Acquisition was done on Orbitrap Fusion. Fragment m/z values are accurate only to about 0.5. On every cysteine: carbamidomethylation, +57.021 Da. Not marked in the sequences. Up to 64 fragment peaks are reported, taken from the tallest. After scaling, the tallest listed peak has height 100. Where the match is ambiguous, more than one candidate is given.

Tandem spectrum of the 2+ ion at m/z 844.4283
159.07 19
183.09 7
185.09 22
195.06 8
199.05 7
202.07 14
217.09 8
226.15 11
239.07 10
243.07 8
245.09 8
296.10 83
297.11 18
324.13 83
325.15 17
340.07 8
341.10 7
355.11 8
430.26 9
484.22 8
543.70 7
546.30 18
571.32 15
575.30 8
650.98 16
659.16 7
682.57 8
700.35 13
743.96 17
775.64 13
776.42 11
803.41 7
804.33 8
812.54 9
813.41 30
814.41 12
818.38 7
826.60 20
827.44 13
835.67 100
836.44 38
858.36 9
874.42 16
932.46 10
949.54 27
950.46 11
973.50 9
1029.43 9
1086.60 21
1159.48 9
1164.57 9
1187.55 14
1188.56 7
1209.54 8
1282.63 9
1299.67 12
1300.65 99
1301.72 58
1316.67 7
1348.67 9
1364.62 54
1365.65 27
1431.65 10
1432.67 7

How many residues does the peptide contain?
Number of residues: 13.

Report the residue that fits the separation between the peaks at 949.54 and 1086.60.
That is a gap of 137.06, so it matches histidine (H) (residue mass 137.06).

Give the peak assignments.
| m/z | ion |
|---|---|
| 835.67 | prec-H2O 2+ |
| 813.41 | y6 |
| 949.54 | y7 |
| 185.09 | y1 |
| 1086.60 | y8 |
| 159.07 | W immonium |
| 571.32 | y4 |
| 1187.55 | y9 or b10-NH3 |
| 700.35 | y5 |
| 1299.67 | y10-NH3 |
| 814.41 | y6 isotope |
| 950.46 | y7 isotope |
| 932.46 | y7-NH3 |
| 1431.65 | y11 |
| 239.07 | b2-H2O |
| 858.36 | b7-NH3 |
| 484.22 | y3 or b4-NH3 |
| 355.11 | b3-NH3 |
| 659.16 | y10 2+ |
| 543.70 | y8 2+ |
| 1432.67 | y11 isotope |
| 1316.67 | y10 |

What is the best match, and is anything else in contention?
QQDETHK(+8.01)LESWLR(+10.01) - 99%

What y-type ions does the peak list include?
y1, y4, y5, y6, y7, y8, y10 and y11.